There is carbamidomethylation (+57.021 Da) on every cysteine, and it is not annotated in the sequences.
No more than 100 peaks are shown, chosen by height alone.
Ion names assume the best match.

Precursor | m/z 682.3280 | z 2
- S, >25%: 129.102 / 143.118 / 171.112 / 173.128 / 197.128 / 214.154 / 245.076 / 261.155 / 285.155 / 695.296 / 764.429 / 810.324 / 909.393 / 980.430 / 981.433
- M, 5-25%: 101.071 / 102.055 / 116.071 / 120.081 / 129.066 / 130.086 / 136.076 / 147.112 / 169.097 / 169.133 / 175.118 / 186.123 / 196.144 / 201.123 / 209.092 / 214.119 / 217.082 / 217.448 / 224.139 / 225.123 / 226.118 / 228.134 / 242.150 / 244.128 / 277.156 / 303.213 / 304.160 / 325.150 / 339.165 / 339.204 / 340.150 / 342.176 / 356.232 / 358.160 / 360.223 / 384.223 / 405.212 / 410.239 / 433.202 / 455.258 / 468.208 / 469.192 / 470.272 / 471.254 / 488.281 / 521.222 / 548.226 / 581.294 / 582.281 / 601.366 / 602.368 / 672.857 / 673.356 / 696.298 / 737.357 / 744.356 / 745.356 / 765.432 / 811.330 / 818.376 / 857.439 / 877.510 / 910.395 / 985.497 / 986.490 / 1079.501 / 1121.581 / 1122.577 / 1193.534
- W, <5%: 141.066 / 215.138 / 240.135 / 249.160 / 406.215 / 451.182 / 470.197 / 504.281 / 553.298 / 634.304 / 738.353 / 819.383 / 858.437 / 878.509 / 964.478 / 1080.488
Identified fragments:
ion	m/z
imm E	102.055
imm F	120.081
a2	143.118
b2	171.112
y1	175.118
b3	285.155
y2	304.160
b4	384.223
y3	433.202
b5	455.258
y4	548.226
y5	695.296
y5 iso1	696.298
y6	810.324
y6 iso1	811.330
y7	909.393
y7 iso1	910.395
y8	980.430
y8 iso1	981.433
y9	1079.501
y10	1193.534
Interpretation: GLNVAVDFDEER
Chance of being right: 0.99
Modified residues: none | Formula: C58H90N16O22 | Precursor mass error: -0.1 ppm | Share of listed intensity explained: 38% | Source protein: UDP-N-acetylglucosamine 1-carboxyvinyltransferase 1 (murA1, Q8DT57) | Residues: 61-72 | Neutral mass: 1362.641 Da | Order not fixed by the main ion series: G1-L2
Probably co-isolated: QLDELYLQVNK (2+, m/z 681.87): y1 147.112, b2 242.150, y2 261.155, y3 360.223, y4 488.281, y5 601.366, y6 764.429, y7 877.510, y9 1121.581

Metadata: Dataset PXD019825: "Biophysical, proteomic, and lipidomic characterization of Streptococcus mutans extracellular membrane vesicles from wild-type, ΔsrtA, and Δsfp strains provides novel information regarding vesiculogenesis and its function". Organism of origin: Streptococcus mutans serotype C. Sample details: material: cytoplasmic membrane; medium: Terleckyj defined medium; genotype: wild type. The sample was digested using trypsin. Mass spectrometer: Q Exactive HF.